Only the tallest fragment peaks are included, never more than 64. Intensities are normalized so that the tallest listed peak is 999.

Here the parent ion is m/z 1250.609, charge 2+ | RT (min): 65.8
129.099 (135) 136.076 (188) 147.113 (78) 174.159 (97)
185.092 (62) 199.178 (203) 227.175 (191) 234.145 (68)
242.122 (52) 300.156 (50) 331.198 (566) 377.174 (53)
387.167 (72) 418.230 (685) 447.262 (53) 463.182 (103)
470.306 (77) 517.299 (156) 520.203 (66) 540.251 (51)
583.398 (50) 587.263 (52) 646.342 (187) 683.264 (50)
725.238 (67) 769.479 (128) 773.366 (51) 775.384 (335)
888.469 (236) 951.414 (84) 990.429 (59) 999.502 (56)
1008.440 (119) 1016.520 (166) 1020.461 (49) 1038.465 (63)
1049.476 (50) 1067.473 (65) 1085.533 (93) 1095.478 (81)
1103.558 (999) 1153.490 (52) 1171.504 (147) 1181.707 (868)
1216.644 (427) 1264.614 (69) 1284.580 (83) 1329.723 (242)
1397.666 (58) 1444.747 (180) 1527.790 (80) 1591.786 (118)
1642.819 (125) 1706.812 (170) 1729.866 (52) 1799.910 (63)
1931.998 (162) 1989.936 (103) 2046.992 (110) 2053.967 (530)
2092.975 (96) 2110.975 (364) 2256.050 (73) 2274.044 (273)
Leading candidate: LLYGPSYDM(+15.99)DLISQIEEVSPSK
Conf.: firm
Explained intensity: 72%
Backbone bonds with an ion: 18 of 21
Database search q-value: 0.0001
Measured neutral mass: 2499.203 Da
What each peak is:
136.076  Imm-Y
147.113  y1
185.092  int. PS
199.178  a2
227.175  b2
234.145  y2
331.198  y3
418.230  y4
447.262  b4
463.182  int. PSYD
517.299  y5
646.342  y6
775.384  y7
888.469  y8
999.502  y9-NH3
1016.520  y9
1038.465  b9-H2O
1103.558  y10
1153.490  b10-H2O
1171.504  b10
1216.644  y11
1284.580  b11
1329.723  y12
1397.666  b12
1444.747  y13
1527.790  y14-CH4SO
1591.786  y14
1642.819  y15-CH4SO
1706.812  y15
2046.992  y19-CH4SO
2053.967  y18
2092.975  y19-H2O
2110.975  y19
2256.050  y20-H2O
2274.044  y20

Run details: Enzymatic digestion was performed using trypsin.